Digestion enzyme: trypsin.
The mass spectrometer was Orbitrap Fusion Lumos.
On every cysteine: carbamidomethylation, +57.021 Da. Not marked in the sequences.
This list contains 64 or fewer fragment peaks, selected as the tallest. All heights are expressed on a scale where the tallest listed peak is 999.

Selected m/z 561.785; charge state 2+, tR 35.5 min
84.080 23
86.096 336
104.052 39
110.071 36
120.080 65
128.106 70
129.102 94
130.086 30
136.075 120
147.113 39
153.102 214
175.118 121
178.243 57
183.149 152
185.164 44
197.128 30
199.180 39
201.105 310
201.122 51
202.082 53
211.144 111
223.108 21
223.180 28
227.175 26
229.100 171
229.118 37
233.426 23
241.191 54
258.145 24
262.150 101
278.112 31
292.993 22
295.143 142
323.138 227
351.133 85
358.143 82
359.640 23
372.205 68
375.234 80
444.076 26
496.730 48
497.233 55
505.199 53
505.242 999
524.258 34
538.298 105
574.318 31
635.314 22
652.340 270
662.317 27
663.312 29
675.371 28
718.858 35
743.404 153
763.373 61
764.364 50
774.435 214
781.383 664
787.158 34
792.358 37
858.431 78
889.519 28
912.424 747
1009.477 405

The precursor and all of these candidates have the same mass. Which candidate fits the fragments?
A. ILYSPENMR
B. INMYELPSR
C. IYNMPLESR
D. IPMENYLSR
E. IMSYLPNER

Answer: D, IPMENYLSR. Matches among the b and y ions: 5 for A, 5 for B, 4 for C, 10 for D and 3 for E.

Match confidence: 0.99
Fragment matches: 86.10 is imm. L/I, 104.05 is imm. M, 136.08 is imm. Y, 175.12 is y1, 183.15 is a2, 201.11 is int(PM-CO), 201.12 is int(LS), 211.14 is b2, 229.10 is int(PM), 262.15 is y2, 278.11 is int(NY), 358.14 is int(PME), 375.23 is y3, 496.73 is y8-NH3++, 497.23 is y8-NH3++ iso1, 505.24 is y8++, 538.30 is y4, 635.31 is y5-NH3, 652.34 is y5, 763.37 is y6-H2O, 764.36 is y6-NH3, 781.38 is y6, 912.42 is y7, 1009.48 is y8